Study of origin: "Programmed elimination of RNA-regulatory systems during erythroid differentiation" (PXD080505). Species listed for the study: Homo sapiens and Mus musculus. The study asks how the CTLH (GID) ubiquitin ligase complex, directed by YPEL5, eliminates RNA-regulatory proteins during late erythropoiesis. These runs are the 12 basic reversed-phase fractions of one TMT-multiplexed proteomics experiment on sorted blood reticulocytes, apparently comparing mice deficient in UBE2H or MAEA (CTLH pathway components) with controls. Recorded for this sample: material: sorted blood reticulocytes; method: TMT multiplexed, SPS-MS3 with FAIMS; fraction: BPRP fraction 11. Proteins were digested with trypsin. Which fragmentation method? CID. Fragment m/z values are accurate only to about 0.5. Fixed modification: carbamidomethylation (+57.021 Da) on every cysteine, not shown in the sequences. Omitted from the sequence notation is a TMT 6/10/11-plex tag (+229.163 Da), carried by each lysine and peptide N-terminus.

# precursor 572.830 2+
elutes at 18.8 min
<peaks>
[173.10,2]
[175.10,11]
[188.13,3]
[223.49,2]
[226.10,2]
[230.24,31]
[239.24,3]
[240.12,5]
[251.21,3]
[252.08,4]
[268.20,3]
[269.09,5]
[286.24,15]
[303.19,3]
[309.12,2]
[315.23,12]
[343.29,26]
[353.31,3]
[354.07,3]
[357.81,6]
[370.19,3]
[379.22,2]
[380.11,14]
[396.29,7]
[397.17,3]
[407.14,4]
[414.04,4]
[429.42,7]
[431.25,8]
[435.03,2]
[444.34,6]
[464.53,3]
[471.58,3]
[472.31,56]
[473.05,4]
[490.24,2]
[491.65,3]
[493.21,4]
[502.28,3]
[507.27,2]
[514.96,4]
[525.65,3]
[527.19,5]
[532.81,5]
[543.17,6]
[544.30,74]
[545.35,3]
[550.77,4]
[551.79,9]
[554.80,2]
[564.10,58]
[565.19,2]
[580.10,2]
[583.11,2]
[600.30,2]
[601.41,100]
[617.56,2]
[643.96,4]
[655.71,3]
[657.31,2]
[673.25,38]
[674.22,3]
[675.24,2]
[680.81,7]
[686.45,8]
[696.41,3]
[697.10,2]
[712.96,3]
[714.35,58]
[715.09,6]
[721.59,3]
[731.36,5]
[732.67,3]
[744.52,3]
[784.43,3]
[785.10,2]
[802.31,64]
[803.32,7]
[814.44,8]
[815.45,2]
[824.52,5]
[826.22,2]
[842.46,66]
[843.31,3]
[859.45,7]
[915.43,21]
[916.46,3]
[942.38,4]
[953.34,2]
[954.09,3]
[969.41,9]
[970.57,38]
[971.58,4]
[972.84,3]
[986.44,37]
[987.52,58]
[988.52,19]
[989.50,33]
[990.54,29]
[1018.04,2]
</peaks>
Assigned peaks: 175.10 y1+ | 303.19 y2+ | 315.23 a1+ | 343.29 b1+ | 431.25 y3+ | 444.34 a2+ | 472.31 b2+ | 544.30 y4+ | 545.35 y4+ isotope | 564.10 precursor-H2O++ | 601.41 b3+ | 673.25 y5+ | 674.22 y5+ isotope | 696.41 b4-H2O+ | 714.35 b4+ | 784.43 y6-H2O+ | 802.31 y6+ | 803.32 y6+ isotope | 824.52 b5-H2O+ | 842.46 b5+ | 843.31 b5+ isotope | 970.57 b6+ | 971.58 b6+ isotope
Best hit: IEELQQR (confident)
Molecular formula: C46[13C]4H86N13[15N]O16 | Calculated mass: 1143.6451 Da | Explained intensity: 56% | Bonds covered: 6 of 6 | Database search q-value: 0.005 | Observed mass: 1143.645 Da | Residues whose order the peaks leave open: none